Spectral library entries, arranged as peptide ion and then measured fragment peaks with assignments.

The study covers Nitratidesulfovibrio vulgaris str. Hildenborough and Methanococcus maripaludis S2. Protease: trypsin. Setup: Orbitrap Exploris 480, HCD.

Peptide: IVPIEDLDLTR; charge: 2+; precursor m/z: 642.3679
• 119.057	1
• 119.068	2
• 120.081	1
• 129.103	3
• 136.076	1
• 175.119	4 <y1>
• 183.150	47 <internal-PI-28>
• 185.165	29 <a2>
• 201.125	1
• 211.145	21 <internal-PI>
• 213.160	12 <b2>
• 243.134	1 <internal-IE>
• 276.168	2 <y2>
• 310.215	1 <b3>
• 340.188	7 <internal-PIE>
• 389.251	9 <y3>
• 455.216	6 <internal-PIED>
• 487.763	1 <y8^2+>
• 504.279	7 <y4>
• 520.314	1
• 527.281	3 <y9-18^2+>
• 536.180	1
• 536.289	100 <y9^2+>
• 536.686	1
• 568.298	2 <internal-PIEDL>
• 585.820	3 <y10^2+>
• 586.330	3
• 617.363	13 <y5>
• 683.328	3 <internal-PIEDLD>
• 732.389	23 <y6>
• 843.418	5 <y7-18>
• 861.433	89 <y7>
• 974.518	28 <y8>
• 1054.540	1 <y9-17>
• 1071.570	67 <y9>
Match probability: 99%

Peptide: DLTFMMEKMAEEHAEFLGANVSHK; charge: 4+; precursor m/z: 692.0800
• 110.072	22 <immonium H>
• 120.081	12 <immonium F>
• 129.103	8 <y1-18>
• 201.124	100 <a2>
• 221.129	14 <internal-TF-28>
• 229.119	24 <b2>
• 249.125	10 <internal-TF>
• 253.094	8
• 284.172	7 <y2>
• 312.157	6 <b3-18>
• 330.167	9 <b3>
• 366.179	6
• 371.206	12 <y3>
• 529.241	17
• 579.221	11
• 584.318	11 <y5>
• 655.347	13 <y6>
• 664.311	16
• 683.290	8
• 712.377	36 <y7>
• 720.348	8
• 763.692	14 <y20^3+>
• 783.326	9
• 812.719	19 <y21^3+>
• 819.897	7 <y15^2+>
• 825.468	11 <y8>
• 840.394	7
• 846.402	43 <y22^3+>
• 856.865	8
• 885.423	8 <y16^2+>
• 897.387	10 <b15^2+>
• 949.468	7 <y17^2+>
• 970.917	7 <b16^2+>
• 972.541	9 <y9>
• 1013.991	7 <y18^2+>
• 1079.524	8 <y19^2+>
• 1080.002	7
• 1101.577	9 <y10>
• 1145.040	7 <y20^2+>
• 1172.620	7 <y11>
Match probability: 99%